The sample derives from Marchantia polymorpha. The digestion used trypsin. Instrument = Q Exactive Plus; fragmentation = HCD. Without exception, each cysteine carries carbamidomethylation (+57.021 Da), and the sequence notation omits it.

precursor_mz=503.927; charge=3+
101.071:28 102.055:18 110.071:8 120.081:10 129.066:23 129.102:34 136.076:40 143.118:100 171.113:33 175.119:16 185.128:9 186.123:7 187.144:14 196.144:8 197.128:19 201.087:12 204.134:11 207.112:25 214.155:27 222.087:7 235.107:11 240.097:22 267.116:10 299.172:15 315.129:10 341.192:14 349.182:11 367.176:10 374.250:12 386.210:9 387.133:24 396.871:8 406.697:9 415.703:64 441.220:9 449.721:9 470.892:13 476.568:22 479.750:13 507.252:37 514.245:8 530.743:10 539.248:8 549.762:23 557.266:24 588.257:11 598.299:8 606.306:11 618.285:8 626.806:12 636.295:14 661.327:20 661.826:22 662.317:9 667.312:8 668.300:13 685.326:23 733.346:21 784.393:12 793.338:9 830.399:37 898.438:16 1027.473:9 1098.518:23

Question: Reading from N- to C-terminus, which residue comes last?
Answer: The residue is lysine (K).

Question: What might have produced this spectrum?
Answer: AVQIAENVQSEHGK, probability 99%

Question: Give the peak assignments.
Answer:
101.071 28 immonium Q
102.055 18 immonium E
110.071 8 immonium H
120.081 10 n/a
129.066 23 n/a
129.102 34 y1-H2O
136.076 40 n/a
143.118 100 a2
171.113 33 b2
175.119 16 n/a
185.128 9 n/a
186.123 7 y2-H2O
187.144 14 n/a
196.144 8 n/a
197.128 19 n/a
201.087 12 n/a
204.134 11 y2
207.112 25 n/a
214.155 27 n/a
222.087 7 n/a
235.107 11 n/a
240.097 22 n/a
267.116 10 n/a
299.172 15 b3
315.129 10 internal-AEN
341.192 14 y3
349.182 11 n/a
367.176 10 n/a
374.250 12 n/a
386.210 9 n/a
387.133 24 n/a
396.871 8 n/a
406.697 9 n/a
415.703 64 n/a
441.220 9 n/a
449.721 9 y8^2
470.892 13 n/a
476.568 22 n/a
479.750 13 n/a
507.252 37 n/a
514.245 8 y9^2
530.743 10 n/a
539.248 8 n/a
549.762 23 y10^2
557.266 24 y5
588.257 11 n/a
598.299 8 n/a
606.306 11 y11^2
618.285 8 n/a
626.806 12 n/a
636.295 14 n/a
661.327 20 y12-H2O^2
661.826 22 y12-NH3^2
662.317 9 n/a
667.312 8 y6-H2O
668.300 13 y6-NH3
685.326 23 y6
733.346 21 n/a
784.393 12 y7
793.338 9 n/a
830.399 37 n/a
898.438 16 y8
1027.473 9 y9
1098.518 23 y10
Probably co-isolated: EQM(ox)FKPPEGTSSR/3 at m/z 503.91, with 175.12 [y1] | 349.18 [y3] | 507.25 [y5] | 636.30 [y6] | 733.35 [y7] | 830.40 [y8]